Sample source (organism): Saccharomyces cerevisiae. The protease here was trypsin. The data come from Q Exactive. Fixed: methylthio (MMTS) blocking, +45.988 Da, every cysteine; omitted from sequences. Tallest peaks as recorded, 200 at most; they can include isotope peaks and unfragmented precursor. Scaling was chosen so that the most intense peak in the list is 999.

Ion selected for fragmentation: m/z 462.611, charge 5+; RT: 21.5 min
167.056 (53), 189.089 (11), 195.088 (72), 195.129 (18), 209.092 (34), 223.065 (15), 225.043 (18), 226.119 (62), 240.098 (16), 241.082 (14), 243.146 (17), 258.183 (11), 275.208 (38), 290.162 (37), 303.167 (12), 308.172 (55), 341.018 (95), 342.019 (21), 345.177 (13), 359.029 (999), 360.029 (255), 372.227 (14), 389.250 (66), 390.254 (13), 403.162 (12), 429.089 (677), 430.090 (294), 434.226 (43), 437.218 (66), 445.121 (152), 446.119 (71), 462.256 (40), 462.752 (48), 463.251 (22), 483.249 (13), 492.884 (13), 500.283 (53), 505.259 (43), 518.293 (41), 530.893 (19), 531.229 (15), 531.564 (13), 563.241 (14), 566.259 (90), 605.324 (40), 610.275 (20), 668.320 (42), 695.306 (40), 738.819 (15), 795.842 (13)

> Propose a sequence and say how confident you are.
HGLEEEKEEHEENNSENKK, firm

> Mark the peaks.
275.21 y2, 389.25 y3, 195.13 y3^2, 518.29 y4, 605.32 y5, 303.17 y5^2, 195.09 b2, 308.17 b3, 437.22 b4, 566.26 b5, 695.31 b6, 738.82 b12^2, 492.88 b12^3, 795.84 b13^2, 530.89 b13^3, 258.18 y2-NH3, 372.23 y3-NH3, 500.28 y4-H2O, 290.16 b3-H2O, 390.25 y3 iso1, 531.23 b13^3 iso1, 531.56 b13^3 iso2